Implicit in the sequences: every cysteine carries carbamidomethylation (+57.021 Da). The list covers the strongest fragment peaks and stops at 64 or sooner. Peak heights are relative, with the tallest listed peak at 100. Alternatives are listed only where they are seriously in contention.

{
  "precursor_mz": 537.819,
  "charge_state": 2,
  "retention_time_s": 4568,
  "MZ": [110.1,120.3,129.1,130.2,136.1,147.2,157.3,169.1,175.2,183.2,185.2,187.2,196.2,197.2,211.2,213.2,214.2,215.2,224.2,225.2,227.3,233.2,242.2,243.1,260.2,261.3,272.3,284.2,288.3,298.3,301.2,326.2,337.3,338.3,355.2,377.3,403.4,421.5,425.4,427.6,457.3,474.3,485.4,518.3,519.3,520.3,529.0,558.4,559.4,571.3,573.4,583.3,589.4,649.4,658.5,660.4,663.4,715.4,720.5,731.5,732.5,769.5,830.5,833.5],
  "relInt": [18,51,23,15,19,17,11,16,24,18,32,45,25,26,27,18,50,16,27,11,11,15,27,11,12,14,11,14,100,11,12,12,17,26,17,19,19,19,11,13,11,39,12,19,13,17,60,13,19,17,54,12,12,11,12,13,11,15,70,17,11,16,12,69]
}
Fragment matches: y2+ = 288.3, y6+ = 720.5, y7+ = 833.5, prec-H2O++ = 529.0, y5+ = 573.4, imm(F) = 120.3, a2+ = 214.2, y4+ = 474.3, b2+ = 242.2, b2-H2O+ = 224.2, b3-NH3+ = 338.3, y1+ = 175.2, y3+ = 403.4, b3+ = 355.2, b3-H2O+ = 337.3, b7-H2O+ = 769.5, b4-NH3+ = 485.4, y4-NH3+ = 457.3
Peptide call: QLLFVADLR
Estimated confidence: 0.99
Modifications: none | Calculated monoisotopic mass: 1073.6233 Da | Explained intensity: 48% | Bond coverage: 7 of 8 | Protein match: Uncharacterized protein (SPN3US_0175, G5DER8) | Residues: 402-410 | Precursor neutral mass: 1073.623 Da | Order not shown by the fragments: Q1-L2

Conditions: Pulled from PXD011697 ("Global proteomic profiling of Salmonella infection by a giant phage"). Organism of origin: Salmonella phage SPN3US. Conditions of this sample: material: cells; medium: M9CA medium with glucose. The protease here was trypsin. The spectra were recorded on Orbitrap Fusion Lumos. Fragments were measured at unit resolution, so match them within 0.5 m/z.